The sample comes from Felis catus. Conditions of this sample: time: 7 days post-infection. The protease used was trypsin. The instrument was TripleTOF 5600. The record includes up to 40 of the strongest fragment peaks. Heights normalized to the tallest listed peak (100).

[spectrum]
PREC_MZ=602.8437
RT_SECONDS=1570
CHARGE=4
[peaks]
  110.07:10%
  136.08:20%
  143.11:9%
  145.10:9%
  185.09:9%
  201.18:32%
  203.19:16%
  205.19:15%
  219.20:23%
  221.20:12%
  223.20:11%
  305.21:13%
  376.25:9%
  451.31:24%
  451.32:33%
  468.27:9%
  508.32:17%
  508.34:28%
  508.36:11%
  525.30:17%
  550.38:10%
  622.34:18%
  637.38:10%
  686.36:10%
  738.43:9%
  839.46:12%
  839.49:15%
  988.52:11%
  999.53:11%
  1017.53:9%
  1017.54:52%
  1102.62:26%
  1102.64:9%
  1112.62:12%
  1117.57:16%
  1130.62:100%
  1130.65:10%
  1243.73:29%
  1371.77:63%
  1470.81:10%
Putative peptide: (itraq8)-NRPNSGSLIQVVTTEGK(itraq8), probability 99%
Modifications: an iTRAQ 8-plex tag on the N-terminus and an iTRAQ 8-plex tag on K17
Error: -7.8 ppm
Cleavages seen: 10 of 16
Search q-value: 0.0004
Protein: Dihydropteridine reductase (QDPR, A0ABI7Z0V0)
Location: 218-234
Measured neutral mass: 2407.346 Da
Residues the ladder does not order: N1-S7
Annotated peaks:
mz,ion
305.21,tag ion
451.32,y1+
508.34,y2+
622.34,b9++
637.38,y3+
738.43,y4+
839.49,y5+
999.53,b7-H2O+
1017.54,b7+
1102.62,a8+
1112.62,b8-H2O+
1130.62,b8+
1243.73,b9+
1371.77,b10+
1470.81,b11+